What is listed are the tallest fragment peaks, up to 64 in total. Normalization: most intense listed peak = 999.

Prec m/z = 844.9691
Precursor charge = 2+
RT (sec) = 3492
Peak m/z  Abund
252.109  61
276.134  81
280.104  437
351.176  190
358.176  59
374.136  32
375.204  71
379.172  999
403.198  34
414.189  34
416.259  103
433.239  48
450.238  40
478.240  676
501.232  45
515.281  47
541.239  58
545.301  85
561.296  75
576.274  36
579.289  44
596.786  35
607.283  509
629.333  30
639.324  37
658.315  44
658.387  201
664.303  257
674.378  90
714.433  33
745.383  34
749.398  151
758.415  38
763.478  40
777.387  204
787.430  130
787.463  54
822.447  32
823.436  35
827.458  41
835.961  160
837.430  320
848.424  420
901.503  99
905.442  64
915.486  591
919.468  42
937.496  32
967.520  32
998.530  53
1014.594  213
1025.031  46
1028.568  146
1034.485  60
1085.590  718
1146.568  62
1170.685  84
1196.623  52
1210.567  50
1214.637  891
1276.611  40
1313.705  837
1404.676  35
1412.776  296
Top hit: QFVGSGVLNLLQSQAK
Confidence: very likely, 90%
Close rivals: none in contention
PTMs: none | Elemental formula: C75H125N21O23 | Intensity explained: 11% | Backbone bonds with an ion: 10 of 15
Identified fragments: b_2 = 276.134 | b_3-NH3 = 358.176 | b_3 = 375.204 | y_4 = 433.239 | y_5 = 561.296 | b_6 = 576.274 | b_7-NH3 = 658.315 | y_6 = 674.378 | y_7 = 787.463 | prec-H2O(2+) = 835.961 | y_8 = 901.503 | b_10-NH3 = 998.530 | y_9 = 1014.594 | y_11 = 1170.685

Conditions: The sample under study is from Arabidopsis thaliana. Recorded for this sample: extract: IgG bead affinity purification, in-gel tryptic digest. Digested with trypsin. For these measurements the instrument was maXis.